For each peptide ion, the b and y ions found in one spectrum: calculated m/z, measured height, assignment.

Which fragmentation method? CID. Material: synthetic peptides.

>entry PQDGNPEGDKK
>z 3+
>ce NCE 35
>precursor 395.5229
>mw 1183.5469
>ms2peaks
138.108 (4) "y2++"
147.113 (9) "y1"
224.132 (9) "y4++"
226.119 (13) "b2"
275.208 (73) "y2"
288.653 (2) "y5++"
337.179 (100) "y6++"
341.146 (12) "b3"
422.712 (24) "y8++"
447.256 (81) "y4"
480.225 (31) "y9++"
512.210 (81) "b5"
519.728 (16) "b10++"
544.254 (9) "y10++"
576.299 (6) "y5"
673.352 (5) "y6"
738.305 (4) "b7"
795.327 (1) "b8"
910.354 (8) "b9"
//

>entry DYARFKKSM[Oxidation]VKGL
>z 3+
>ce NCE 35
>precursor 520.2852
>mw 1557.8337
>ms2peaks
159.113 (2) "y3++"
189.123 (15) "y2"
279.098 (9) "b2"
282.165 (6) "y5++"
317.218 (12) "y3"
325.681 (11) "y6++"
327.156 (5) "b5++"
350.135 (9) "b3"
389.728 (35) "y7++"
416.287 (11) "y4"
455.251 (96) "b7++"
506.236 (37) "b4"
527.310 (7) "y9++"
563.322 (17) "y5"
572.284 (14) "b9++"
605.360 (21) "y10++"
621.819 (20) "b10++"
640.879 (40) "y11++"
650.354 (100) "y6"
653.304 (57) "b5"
685.866 (98) "b11++"
714.377 (63) "b12++"
722.411 (25) "y12++"
778.449 (15) "y7"
781.399 (64) "b6"
906.544 (1) "y8"
909.494 (12) "b7"
996.526 (1) "b8"
1242.630 (1) "b10"
//

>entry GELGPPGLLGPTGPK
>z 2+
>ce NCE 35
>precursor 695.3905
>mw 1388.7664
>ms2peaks
244.166 (2) "y2"
300.155 (1) "b3"
301.187 (1) "y3"
335.200 (1) "y7++"
357.177 (4) "b4"
402.235 (1) "y4"
420.253 (1) "y9++"
454.230 (2) "b5"
468.779 (2) "y10++"
499.287 (5) "y5"
517.306 (100) "y11++"
545.816 (43) "y12++"
551.282 (2) "b6"
556.309 (26) "y6"
602.358 (51) "y13++"
608.304 (2) "b7"
666.880 (2) "y14++"
669.393 (15) "y7"
721.388 (8) "b8"
782.477 (3) "y8"
834.472 (15) "b9"
839.499 (4) "y9"
891.493 (3) "b10"
936.551 (13) "y10"
988.546 (1) "b11"
1033.604 (25) "y11"
1089.594 (2) "b12"
1090.625 (13) "y12"
1146.615 (1) "b13"
1203.710 (1) "y13"
1243.668 (1) "b14"
1332.752 (1) "y14"
//

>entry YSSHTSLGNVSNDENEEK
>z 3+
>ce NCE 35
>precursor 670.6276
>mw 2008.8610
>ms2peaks
203.103 (1) "y3++"
238.100 (1) "b4++"
251.103 (1) "b2"
260.124 (1) "y4++"
276.155 (3) "y2"
288.624 (1) "b5++"
332.140 (1) "b6++"
338.135 (1) "b3"
382.159 (1) "y6++"
388.682 (1) "b7++"
405.198 (2) "y3"
417.193 (1) "b8++"
439.180 (4) "y7++"
474.215 (14) "b9++"
475.194 (6) "b4"
482.696 (18) "y8++"
519.241 (6) "y4"
523.749 (47) "b10++"
532.231 (11) "y9++"
567.265 (24) "b11++"
576.241 (3) "b5"
589.252 (2) "y10++"
617.763 (6) "y11++"
624.286 (8) "b12++"
648.284 (10) "y5"
663.273 (1) "b6"
674.305 (1) "y12++"
681.800 (3) "b13++"
717.821 (1) "y13++"
746.321 (5) "b14++"
763.310 (21) "y6"
768.345 (3) "y14++"
776.357 (8) "b7"
803.342 (4) "b15++"
833.379 (6) "b8"
836.874 (1) "y15++"
867.864 (11) "b16++"
877.353 (41) "y7"
880.390 (3) "y16++"
923.906 (5) "y17++"
932.385 (10) "b17++"
947.422 (43) "b9"
964.385 (100) "y8"
1046.490 (16) "b10"
1063.454 (5) "y9"
1133.522 (3) "b11"
1177.497 (1) "y10"
1234.518 (1) "y11"
1247.565 (1) "b12"
1347.602 (1) "y12"
1362.592 (1) "b13"
1535.682 (1) "y14"
1605.678 (1) "b15"
//

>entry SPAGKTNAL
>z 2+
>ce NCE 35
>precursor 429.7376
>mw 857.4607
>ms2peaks
132.102 (8) "y1"
185.092 (35) "b2"
203.139 (9) "y2"
221.126 (1) "b5++"
256.129 (27) "b3"
313.151 (5) "b4"
317.182 (1) "y3"
328.672 (5) "b7++"
337.695 (15) "y7++"
364.190 (23) "b8++"
386.222 (100) "y8++"
418.230 (4) "y4"
441.246 (4) "b5"
542.293 (2) "b6"
546.325 (6) "y5"
603.346 (59) "y6"
656.336 (11) "b7"
674.383 (84) "y7"
727.373 (26) "b8"
771.436 (2) "y8"
//

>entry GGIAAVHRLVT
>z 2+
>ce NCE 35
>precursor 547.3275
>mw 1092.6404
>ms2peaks
219.134 (1) "y2"
228.134 (2) "b3"
299.171 (2) "b4"
313.193 (1) "y5++"
332.218 (1) "y3"
362.727 (1) "y6++"
370.208 (4) "b5"
381.722 (8) "b8++"
398.245 (2) "y7++"
433.764 (7) "y8++"
438.264 (39) "b9++"
469.277 (4) "b6"
487.798 (100) "b10++"
490.306 (4) "y9++"
518.817 (1) "y10++"
606.336 (5) "b7"
625.378 (17) "y5"
724.446 (10) "y6"
762.437 (3) "b8"
795.484 (8) "y7"
866.521 (3) "y8"
875.521 (3) "b9"
974.589 (1) "b10"
979.605 (1) "y9"
//

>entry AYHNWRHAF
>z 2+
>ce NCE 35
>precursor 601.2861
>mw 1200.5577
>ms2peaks
235.108 (4) "b2"
237.123 (5) "y2"
372.167 (13) "b3"
374.182 (10) "y3"
483.228 (22) "b7++"
484.236 (97) "y7++"
486.210 (10) "b4"
518.747 (100) "b8++"
530.283 (26) "y4"
565.768 (23) "y8++"
672.289 (2) "b5"
716.363 (29) "y5"
828.390 (14) "b6"
830.406 (44) "y6"
965.449 (3) "b7"
967.465 (5) "y7"
//

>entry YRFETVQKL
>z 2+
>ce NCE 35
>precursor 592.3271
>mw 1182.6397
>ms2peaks
244.166 (1) "y4++"
260.197 (17) "y2"
320.172 (4) "b2"
349.169 (1) "b5++"
359.211 (1) "y6++"
388.255 (4) "y3"
398.703 (2) "b6++"
432.745 (1) "y7++"
462.732 (2) "b7++"
467.240 (2) "b3"
487.324 (2) "y4"
510.795 (1) "y8++"
526.780 (2) "b8++"
596.283 (12) "b4"
697.330 (12) "b5"
717.414 (1) "y6"
796.399 (56) "b6"
864.483 (4) "y7"
924.457 (100) "b7"
1020.584 (1) "y8"
1052.552 (5) "b8"
//